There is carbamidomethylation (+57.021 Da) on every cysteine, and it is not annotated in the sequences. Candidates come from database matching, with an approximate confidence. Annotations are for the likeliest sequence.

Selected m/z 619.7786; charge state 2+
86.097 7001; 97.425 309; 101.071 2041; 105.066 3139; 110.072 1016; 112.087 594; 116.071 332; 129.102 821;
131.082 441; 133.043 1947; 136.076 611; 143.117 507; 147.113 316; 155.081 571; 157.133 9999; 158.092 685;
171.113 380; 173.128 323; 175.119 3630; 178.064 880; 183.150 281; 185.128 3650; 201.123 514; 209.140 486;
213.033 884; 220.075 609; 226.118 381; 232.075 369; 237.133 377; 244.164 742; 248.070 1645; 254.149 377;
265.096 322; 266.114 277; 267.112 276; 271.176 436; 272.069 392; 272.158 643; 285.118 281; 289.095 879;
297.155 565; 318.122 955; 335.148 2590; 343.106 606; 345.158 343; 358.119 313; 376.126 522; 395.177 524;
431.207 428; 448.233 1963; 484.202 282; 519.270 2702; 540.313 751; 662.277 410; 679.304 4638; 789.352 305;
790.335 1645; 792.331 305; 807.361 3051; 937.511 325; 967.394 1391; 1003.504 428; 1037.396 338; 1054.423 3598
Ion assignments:
y1 +R: 175.119
y2 +C: 335.148
y3 +L: 448.233
y4 +A: 519.270
y5 +C: 679.304
y6 +Q: 807.361
y7 +C: 967.394
y7 2+: 484.202
y8 +S: 1054.423
b2 +AL: 185.128
b3 +S: 272.158
y1-NH3: 158.092
y2-NH3: 318.122
y3-NH3: 431.207
y5-NH3: 662.277
y6-NH3: 790.335
y8-NH3: 1037.396
b3-H2O: 254.149
a2: 157.133
a3: 244.164
int(LS-CO): 173.128
int(LS): 201.123
int(SC-CO): 220.075
int(CA): 232.075
int(SC): 248.070
int(CQ): 289.095
int(CAL): 345.158
int(SCQ-H2O): 358.119
int(SCQ): 376.126
imm L/I: 86.097
imm Q: 101.071
imm R-NH3: 112.087
imm C(cam): 133.043
Likeliest peptide: ALSCQCALCR 99%
Modified residues: only the fixed ones; Monoisotopic mass: 1237.5366 Da; Precursor error: +4.9 ppm; Cleavages seen: 8 of 9; Precursor neutral mass: 1237.543 Da; Termini: one end was not made by the enzyme

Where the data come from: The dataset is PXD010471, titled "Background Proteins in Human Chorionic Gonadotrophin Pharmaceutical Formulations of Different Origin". Sample source (organism): Homo sapiens. Protein cleavage by trypsin. The measurements used Q Exactive as the mass spectrometer and HCD for fragmentation.